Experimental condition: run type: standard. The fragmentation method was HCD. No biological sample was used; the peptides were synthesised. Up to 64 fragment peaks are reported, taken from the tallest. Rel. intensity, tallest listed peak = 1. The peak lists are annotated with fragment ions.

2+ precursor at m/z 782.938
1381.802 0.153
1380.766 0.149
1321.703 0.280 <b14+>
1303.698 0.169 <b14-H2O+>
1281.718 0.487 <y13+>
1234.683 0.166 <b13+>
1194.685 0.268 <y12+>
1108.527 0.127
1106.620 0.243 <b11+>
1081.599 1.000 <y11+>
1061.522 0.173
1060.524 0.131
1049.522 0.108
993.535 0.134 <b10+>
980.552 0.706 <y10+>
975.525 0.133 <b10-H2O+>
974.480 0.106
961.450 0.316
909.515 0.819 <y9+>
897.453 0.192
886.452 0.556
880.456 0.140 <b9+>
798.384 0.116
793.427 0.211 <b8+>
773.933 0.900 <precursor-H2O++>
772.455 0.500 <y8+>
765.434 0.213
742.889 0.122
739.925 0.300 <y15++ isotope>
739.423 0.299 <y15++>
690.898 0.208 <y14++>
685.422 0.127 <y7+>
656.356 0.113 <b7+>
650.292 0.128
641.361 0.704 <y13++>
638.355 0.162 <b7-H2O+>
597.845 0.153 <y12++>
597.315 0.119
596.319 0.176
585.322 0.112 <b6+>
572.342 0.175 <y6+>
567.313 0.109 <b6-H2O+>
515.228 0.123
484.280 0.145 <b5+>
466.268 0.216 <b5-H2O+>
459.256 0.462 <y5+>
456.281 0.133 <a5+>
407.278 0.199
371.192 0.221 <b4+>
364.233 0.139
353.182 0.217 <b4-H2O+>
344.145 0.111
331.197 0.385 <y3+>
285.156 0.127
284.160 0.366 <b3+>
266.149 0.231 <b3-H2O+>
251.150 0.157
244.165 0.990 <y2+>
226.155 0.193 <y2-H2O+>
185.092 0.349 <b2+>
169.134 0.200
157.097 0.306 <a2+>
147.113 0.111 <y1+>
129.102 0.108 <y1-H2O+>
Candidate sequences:
#1 SPVSLTAHSLIGASPK [99%]
Modifications: none
Formula: C69H117N19O22
Neutral mass: 1563.861 Da